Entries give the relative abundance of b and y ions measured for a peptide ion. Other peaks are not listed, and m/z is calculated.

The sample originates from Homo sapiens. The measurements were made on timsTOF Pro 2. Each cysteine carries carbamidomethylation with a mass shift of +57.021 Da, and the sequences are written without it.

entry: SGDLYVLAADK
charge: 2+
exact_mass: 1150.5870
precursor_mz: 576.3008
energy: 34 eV
mz: [260.0877, 262.1397, 333.1768, 373.1718, 404.2140, 517.2980, 536.2351, 616.3665, 635.3035, 779.4298, 1007.5408, 1064.5623]
rel: [34, 31, 48, 34, 100, 87, 42, 49, 31, 79, 28, 25]
assignment: ["b3", "y2", "y3", "b4", "y4", "y5", "b5", "y6", "b6", "y7", "y9", "y10"]

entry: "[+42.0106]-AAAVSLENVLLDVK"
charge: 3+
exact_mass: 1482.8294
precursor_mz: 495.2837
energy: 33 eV
mz: [442.2296, 587.3763, 686.4447, 800.4876, 929.5302, 1010.5517]
rel: [100, 46, 85, 52, 86, 19]
assignment: ["b5", "y5", "y6", "y7", "y8", "b10"]

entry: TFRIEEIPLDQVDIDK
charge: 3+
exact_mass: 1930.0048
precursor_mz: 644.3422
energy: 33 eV
mz: [445.2425, 490.2508, 521.7744, 647.3511, 776.3937, 832.4047, 889.4778, 945.4888, 986.5306, 1042.5415]
rel: [100, 53, 68, 61, 46, 59, 43, 18, 23, 23]
assignment: ["b7++", "y4", "y9++", "b5", "b6", "y7", "b7", "y8", "b8", "y9"]

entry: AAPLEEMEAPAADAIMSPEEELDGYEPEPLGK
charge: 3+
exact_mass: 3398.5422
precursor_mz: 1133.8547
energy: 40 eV
mz: [317.2183, 414.2711, 482.2609, 543.3137, 611.3035, 640.3665, 738.3486, 742.3440, 769.4091, 851.3964, 871.3866, 894.9124, 932.4724, 942.4237, 960.4326, 989.4938, 1052.4932, 1104.5208, 1110.0066, 1110.5135, 1145.5251, 1181.5507, 1217.6049, 1229.5702, 1265.0887, 1296.5776, 1329.6100, 1367.6147, 1459.6515, 1475.6901, 1480.6989, 1611.7393]
rel: [39, 49, 43, 46, 43, 100, 50, 19, 43, 60, 5, 32, 28, 44, 45, 20, 24, 26, 39, 29, 54, 33, 39, 33, 45, 27, 24, 25, 31, 17, 17, 5]
assignment: ["y3", "y4", "b5", "y5", "b6", "y6", "y13++", "b7", "y7", "y15++", "b8", "y16++", "y8", "b9", "y17++", "y9", "y19++", "y10", "y20++", "b11", "y21++", "b12", "y11", "y23++", "y24++", "b13", "y25++", "b14", "y27++", "y13", "b15", "b16"]

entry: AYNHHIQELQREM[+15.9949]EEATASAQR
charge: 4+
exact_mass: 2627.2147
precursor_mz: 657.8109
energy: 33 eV
mz: [266.6455, 532.2838, 633.3315, 695.8524, 704.3686, 818.3914, 898.4127, 962.9340]
rel: [71, 60, 100, 75, 58, 91, 54, 52]
assignment: ["y5++", "y5", "y6", "b11++", "y7", "y14++", "b14++", "b15++"]

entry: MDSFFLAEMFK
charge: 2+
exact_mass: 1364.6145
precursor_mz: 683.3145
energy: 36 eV
mz: [425.2217, 554.2643, 625.3014, 738.3855, 885.4539, 1032.5223, 1119.5543]
rel: [43, 100, 78, 66, 16, 69, 88]
assignment: ["y3", "y4", "y5", "y6", "y7", "y8", "y9"]

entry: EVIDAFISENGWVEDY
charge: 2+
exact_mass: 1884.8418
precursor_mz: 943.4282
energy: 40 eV
mz: [426.1507, 457.2293, 525.2191, 675.3348, 788.4189, 875.4509, 882.3629, 1004.4935, 1098.4375, 1361.6372, 1589.7482]
rel: [79, 100, 42, 24, 95, 42, 81, 64, 71, 13, 17]
assignment: ["y3", "b4", "y4", "b6", "b7", "b8", "y7", "b9", "y9", "b12", "b14"]

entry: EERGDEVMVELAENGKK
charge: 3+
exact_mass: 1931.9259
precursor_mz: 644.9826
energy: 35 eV
mz: [358.6459, 446.2722, 473.7004, 494.2771, 575.3148, 587.2420, 646.3519, 716.2845, 759.4359, 815.3530, 888.4785, 946.3935, 987.5469, 1045.4619, 1118.5874, 1174.5045]
rel: [100, 63, 53, 48, 44, 40, 36, 15, 43, 60, 61, 75, 20, 20, 18, 36]
assignment: ["b6++", "y4", "b8++", "y9++", "y5", "b5", "y6", "b6", "y7", "b7", "y8", "b8", "y9", "b9", "y10", "b10"]

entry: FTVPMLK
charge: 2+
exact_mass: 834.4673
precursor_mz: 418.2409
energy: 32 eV
mz: [260.1969, 391.2374, 488.2901, 587.3585, 688.4062]
rel: [50, 36, 100, 54, 6]
assignment: ["y2", "y3", "y4", "y5", "y6"]

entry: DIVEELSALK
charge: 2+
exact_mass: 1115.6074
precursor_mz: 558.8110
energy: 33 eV
mz: [229.1183, 331.2340, 418.2660, 531.3501, 660.3926, 789.4352, 888.5037]
rel: [100, 66, 7, 24, 44, 33, 54]
assignment: ["b2", "y3", "y4", "y5", "y6", "y7", "y8"]

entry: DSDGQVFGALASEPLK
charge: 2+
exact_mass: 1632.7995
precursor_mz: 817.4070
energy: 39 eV
mz: [318.0932, 357.2496, 375.1147, 486.2922, 503.1732, 573.3243, 602.2416, 644.3614, 749.3101, 757.4454, 806.3315, 877.3687, 885.5040, 1032.5724, 1131.6409, 1259.6995, 1277.5645]
rel: [48, 47, 40, 93, 60, 60, 45, 31, 100, 47, 47, 57, 65, 50, 60, 25, 40]
assignment: ["b3", "y3", "b4", "y4", "b5", "y5", "b6", "y6", "b7", "y7", "b8", "b9", "y9", "y10", "y11", "y12", "b13"]

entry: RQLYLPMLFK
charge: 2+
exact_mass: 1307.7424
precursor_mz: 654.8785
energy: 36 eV
mz: [285.1670, 294.1812, 398.2510, 407.2653, 538.3058, 561.3143, 635.3585, 674.3984, 771.4512, 902.4917, 1015.5757, 1162.6442]
rel: [38, 32, 8, 27, 33, 57, 25, 38, 4, 24, 100, 17]
assignment: ["b2", "y2", "b3", "y3", "y4", "b4", "y5", "b5", "b6", "b7", "b8", "b9"]

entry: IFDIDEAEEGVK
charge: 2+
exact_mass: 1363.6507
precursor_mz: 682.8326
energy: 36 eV
mz: [246.1812, 261.1598, 303.2027, 376.1867, 432.2453, 561.2878, 604.2977, 632.3250, 733.3403, 761.3676, 876.3945, 989.4786, 1104.5055, 1251.5740]
rel: [8, 28, 10, 100, 19, 28, 16, 20, 21, 44, 42, 15, 44, 11]
assignment: ["y2", "b2", "y3", "b3", "y4", "y5", "b5", "y6", "b6", "y7", "y8", "y9", "y10", "y11"]

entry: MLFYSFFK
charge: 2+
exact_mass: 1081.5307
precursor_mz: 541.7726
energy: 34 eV
mz: [392.2002, 441.2496, 528.2817, 691.3450, 789.3640, 838.4134, 951.4975]
rel: [67, 80, 56, 58, 56, 100, 49]
assignment: ["b3", "y3", "y4", "y5", "b6", "y6", "y7"]